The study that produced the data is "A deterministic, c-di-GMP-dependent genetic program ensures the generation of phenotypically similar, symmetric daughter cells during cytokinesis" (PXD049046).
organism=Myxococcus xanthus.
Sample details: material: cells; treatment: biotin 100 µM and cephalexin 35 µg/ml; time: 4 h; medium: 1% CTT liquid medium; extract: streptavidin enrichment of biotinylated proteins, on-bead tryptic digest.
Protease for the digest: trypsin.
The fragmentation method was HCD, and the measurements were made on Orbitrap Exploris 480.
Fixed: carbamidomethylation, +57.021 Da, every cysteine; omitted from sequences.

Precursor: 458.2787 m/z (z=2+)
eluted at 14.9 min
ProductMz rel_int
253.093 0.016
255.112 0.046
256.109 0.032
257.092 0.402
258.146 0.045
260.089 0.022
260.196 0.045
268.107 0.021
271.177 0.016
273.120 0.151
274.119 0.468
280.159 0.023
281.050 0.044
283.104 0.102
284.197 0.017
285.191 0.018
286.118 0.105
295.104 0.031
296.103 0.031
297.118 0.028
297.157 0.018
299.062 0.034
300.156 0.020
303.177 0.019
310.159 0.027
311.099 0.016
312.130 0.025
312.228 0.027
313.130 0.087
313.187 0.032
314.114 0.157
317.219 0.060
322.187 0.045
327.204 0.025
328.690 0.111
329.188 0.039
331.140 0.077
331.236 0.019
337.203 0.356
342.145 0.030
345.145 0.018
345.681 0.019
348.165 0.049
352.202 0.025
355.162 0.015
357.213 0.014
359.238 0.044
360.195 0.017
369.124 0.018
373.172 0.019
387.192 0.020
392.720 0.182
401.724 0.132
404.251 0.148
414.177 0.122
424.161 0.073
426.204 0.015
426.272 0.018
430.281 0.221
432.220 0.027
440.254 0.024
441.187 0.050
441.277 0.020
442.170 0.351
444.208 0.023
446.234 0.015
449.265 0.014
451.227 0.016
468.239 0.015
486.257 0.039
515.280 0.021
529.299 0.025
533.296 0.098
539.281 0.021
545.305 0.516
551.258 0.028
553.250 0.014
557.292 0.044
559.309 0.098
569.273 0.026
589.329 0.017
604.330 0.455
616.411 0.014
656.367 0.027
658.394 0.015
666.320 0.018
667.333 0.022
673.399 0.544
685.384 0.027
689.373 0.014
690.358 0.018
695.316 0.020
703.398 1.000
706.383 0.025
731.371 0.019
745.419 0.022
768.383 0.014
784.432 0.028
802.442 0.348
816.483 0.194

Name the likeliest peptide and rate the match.
VLVAESGLK - near certain

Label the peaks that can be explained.
y5-H2O++ 258.146; y2 260.196; internal-LVA 284.197; internal-VAE 300.156; b3 312.228; y3 317.219; y7++ 352.202; y4 404.251; y5-H2O 515.280; y5 533.296; y6 604.330; b7 656.367; y7-H2O 685.384; y7 703.398; y8 816.483